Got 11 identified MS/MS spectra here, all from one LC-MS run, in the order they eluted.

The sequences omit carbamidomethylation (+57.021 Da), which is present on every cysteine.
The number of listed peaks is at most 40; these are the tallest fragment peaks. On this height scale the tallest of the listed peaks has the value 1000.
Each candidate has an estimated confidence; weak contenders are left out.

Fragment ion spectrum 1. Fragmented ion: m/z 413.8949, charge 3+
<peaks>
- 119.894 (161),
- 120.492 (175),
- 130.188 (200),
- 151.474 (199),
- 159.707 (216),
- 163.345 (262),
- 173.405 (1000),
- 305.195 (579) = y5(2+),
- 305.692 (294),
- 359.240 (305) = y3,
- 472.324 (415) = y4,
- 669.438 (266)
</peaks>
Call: HGEGLHHIALR
Estimated probability: 0.90
Protein match: VOC domain-containing protein (FEAC_16490, A0A0D8FUD0)
Position in protein: 72-82
Organism: Ferrimicrobium acidiphilum
Measured neutral mass: 1238.663 Da

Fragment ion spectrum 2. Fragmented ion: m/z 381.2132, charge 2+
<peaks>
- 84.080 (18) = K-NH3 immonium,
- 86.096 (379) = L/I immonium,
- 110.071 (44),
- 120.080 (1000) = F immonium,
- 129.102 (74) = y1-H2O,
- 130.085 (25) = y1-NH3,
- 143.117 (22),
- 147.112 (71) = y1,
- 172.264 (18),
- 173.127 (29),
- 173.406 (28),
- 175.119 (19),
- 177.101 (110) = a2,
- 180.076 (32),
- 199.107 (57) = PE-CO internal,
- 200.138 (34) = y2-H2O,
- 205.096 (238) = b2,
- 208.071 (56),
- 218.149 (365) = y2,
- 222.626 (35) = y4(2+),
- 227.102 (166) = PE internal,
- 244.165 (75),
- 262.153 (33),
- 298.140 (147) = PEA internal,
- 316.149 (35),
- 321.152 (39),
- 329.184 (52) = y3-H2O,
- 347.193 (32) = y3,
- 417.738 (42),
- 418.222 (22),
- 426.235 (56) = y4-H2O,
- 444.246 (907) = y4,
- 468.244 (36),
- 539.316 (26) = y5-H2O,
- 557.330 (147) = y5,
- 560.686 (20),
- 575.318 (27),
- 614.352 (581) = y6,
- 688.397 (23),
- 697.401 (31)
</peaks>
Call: FGLPEAK
Estimated probability: 0.99
Protein match: Carnitinyl-CoA dehydratase (caiD, A0A0D8FTJ5)
Position in protein: 129-135
Organism: Ferrimicrobium acidiphilum
Measured neutral mass: 760.412 Da

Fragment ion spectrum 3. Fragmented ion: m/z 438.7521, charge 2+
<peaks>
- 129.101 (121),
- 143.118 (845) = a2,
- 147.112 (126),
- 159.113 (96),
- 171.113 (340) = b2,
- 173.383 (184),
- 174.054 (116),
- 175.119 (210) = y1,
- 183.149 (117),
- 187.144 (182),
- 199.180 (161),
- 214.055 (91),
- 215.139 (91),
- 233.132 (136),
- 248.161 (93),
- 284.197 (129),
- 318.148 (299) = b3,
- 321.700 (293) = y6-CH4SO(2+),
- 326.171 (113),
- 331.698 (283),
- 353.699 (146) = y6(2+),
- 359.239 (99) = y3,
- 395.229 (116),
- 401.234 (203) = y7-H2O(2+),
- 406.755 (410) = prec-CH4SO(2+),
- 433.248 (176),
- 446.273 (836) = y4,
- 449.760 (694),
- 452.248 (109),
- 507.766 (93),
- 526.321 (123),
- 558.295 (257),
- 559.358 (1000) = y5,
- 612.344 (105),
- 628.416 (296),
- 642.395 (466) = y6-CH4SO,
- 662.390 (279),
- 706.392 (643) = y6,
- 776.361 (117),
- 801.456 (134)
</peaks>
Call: GLM(+15.99)ISAIR
Estimated probability: 0.99
Protein match: Acetoin:2,6-dichlorophenolindophenol oxidoreductase subunit beta (acoB, A0A0D8FYN8)
Position in protein: 168-175
Organism: Ferrimicrobium acidiphilum
Measured neutral mass: 875.490 Da

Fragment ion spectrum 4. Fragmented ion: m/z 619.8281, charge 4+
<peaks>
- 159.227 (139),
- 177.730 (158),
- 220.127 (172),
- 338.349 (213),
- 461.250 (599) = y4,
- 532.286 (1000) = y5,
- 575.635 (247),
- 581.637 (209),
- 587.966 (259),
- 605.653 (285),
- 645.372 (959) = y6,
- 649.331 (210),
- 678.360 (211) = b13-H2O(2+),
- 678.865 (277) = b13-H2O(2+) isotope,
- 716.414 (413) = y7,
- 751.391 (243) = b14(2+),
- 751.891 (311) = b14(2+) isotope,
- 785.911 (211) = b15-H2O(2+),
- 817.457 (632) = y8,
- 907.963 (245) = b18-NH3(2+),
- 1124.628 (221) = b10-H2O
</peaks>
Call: EHINVHLTVVSSGQSATALAATNR
Estimated probability: 0.90
Protein match: NMT1/THI5 like protein (FEAC_16880, A0A0D8FTJ8)
Position in protein: 68-91
Organism: Ferrimicrobium acidiphilum
Measured neutral mass: 2475.283 Da

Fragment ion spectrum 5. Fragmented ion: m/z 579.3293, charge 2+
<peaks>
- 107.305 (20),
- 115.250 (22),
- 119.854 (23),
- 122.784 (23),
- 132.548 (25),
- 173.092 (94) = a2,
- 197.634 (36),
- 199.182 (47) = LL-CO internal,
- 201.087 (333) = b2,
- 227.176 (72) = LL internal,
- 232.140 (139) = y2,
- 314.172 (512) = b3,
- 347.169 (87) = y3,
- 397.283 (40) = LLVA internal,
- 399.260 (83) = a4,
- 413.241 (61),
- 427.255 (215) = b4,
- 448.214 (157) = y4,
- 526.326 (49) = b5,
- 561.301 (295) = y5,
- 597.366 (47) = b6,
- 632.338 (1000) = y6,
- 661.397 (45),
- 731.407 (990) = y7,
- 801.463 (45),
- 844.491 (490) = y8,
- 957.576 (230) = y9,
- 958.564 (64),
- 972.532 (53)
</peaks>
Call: AELLVALTDGR
Estimated probability: 0.99
Protein match: UDP-N-acetylmuramate--L-alanine ligase (murC2, A0A0D8FTN4)
Position in protein: 97-107
Organism: Ferrimicrobium acidiphilum
Measured neutral mass: 1156.644 Da

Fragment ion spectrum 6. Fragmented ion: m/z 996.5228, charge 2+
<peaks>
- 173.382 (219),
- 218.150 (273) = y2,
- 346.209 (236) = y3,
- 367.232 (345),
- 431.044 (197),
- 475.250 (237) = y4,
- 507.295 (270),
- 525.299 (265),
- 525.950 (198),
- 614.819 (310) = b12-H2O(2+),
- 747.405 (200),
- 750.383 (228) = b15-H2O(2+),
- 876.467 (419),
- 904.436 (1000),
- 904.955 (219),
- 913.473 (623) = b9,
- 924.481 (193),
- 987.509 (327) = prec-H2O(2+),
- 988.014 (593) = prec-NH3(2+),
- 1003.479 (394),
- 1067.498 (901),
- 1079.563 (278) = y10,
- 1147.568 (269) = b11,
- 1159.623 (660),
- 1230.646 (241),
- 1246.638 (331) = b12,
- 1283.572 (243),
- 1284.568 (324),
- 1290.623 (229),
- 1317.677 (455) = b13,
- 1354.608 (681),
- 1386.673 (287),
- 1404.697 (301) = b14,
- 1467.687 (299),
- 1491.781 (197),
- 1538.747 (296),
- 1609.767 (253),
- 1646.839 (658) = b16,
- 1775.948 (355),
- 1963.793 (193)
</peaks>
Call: RGLEATGLDFSVASLEQAK
Estimated probability: 0.90
Protein match: Ubiquinone biosynthesis O-methyltransferase (ubiG2, A0A0D8FUY8)
Position in protein: 72-90
Organism: Ferrimicrobium acidiphilum
Measured neutral mass: 1991.031 Da

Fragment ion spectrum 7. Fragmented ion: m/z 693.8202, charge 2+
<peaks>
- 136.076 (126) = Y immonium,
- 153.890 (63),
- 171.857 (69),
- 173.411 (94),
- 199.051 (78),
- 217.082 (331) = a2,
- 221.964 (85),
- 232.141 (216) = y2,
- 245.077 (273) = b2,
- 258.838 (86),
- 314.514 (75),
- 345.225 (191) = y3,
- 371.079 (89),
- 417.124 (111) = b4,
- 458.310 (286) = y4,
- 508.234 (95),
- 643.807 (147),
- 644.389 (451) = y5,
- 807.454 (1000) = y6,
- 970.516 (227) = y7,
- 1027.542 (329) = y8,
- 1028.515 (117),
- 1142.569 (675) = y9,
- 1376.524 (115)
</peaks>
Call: DEDGYYWLLGR
Estimated probability: 0.99
Protein match: Acetate--CoA ligase (acsA2, A0A0D8FRT3)
Position in protein: 512-522
Organism: Ferrimicrobium acidiphilum
Measured neutral mass: 1385.626 Da

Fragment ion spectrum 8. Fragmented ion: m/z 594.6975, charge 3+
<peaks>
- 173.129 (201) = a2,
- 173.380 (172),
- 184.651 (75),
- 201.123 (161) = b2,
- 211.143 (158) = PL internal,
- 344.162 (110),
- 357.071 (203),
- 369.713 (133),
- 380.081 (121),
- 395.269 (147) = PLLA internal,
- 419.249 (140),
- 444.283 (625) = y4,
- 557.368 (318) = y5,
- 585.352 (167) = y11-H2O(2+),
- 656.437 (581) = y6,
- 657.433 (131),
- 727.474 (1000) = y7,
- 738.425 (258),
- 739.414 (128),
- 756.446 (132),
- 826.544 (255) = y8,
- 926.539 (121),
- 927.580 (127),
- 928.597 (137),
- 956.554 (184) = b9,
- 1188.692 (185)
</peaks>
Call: LSPLLAPYTVAVLPLSK
Estimated probability: 0.90
Protein match: Glycine--tRNA ligase (glyQS, A0A0D8FUN0)
Position in protein: 333-349
Organism: Ferrimicrobium acidiphilum
Measured neutral mass: 1781.071 Da

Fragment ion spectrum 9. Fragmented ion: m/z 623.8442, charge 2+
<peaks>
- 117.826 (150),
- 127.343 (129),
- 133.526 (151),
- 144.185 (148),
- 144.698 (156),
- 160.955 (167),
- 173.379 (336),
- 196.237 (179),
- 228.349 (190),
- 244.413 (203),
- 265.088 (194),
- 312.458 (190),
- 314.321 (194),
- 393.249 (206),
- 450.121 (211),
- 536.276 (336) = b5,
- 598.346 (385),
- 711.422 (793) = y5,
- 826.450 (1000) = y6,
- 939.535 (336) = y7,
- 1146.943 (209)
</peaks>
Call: (-17.03)-QPVLDLFYLR
Estimated probability: 0.90
Protein match: Glucose-6-phosphate 1-dehydrogenase (zwf2, A0A0D8FTF9)
Position in protein: 184-193
Organism: Ferrimicrobium acidiphilum
Measured neutral mass: 1245.674 Da

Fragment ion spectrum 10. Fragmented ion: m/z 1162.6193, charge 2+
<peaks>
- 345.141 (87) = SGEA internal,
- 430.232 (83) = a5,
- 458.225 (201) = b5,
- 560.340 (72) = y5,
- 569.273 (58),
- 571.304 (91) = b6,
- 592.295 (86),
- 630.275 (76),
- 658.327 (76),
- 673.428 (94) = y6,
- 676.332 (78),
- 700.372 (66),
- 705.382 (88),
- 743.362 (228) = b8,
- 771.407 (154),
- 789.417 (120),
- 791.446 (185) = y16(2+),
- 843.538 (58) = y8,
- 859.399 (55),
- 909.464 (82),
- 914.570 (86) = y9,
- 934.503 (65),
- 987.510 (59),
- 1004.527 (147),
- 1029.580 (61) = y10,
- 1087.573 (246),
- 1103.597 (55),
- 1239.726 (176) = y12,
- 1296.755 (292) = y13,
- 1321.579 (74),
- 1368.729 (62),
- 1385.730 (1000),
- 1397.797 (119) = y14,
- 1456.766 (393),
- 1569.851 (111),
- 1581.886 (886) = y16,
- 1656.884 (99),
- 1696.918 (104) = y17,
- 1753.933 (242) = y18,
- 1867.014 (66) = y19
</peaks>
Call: ISGEALGDPSTGPLDAAVLTQLAK
Estimated probability: 0.99
Protein match: Uridylate kinase (pyrH, A0A0D8FYI8)
Position in protein: 17-40
Organism: Ferrimicrobium acidiphilum
Measured neutral mass: 2323.224 Da

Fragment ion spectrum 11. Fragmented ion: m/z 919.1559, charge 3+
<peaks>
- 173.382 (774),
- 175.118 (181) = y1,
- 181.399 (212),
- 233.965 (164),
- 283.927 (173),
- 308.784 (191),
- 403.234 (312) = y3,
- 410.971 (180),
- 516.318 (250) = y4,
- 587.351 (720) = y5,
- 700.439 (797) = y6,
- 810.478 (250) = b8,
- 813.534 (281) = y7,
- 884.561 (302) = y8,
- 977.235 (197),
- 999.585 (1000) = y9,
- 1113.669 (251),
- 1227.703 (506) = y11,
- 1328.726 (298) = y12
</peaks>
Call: LAVINDALTSWDQTDIDALIALLDR
Estimated probability: 0.90
Protein match: MarR family protein (FEAC_28320, A0A0D8FT45)
Position in protein: 117-141
Organism: Ferrimicrobium acidiphilum
Measured neutral mass: 2754.446 Da

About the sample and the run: Sample species: Ferrimicrobium acidiphilum DSM 19497. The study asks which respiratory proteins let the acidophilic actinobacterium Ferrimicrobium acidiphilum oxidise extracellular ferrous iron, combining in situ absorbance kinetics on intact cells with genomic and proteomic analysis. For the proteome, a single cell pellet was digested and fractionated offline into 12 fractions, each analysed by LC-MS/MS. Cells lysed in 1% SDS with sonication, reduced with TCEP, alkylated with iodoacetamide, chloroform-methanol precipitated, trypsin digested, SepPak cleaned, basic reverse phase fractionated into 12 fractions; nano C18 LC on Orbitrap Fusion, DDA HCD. Conditions of this sample: strain: DSM 19497; material: cells. Digest: trypsin. Recorded with HCD fragmentation (instrument: Orbitrap Fusion).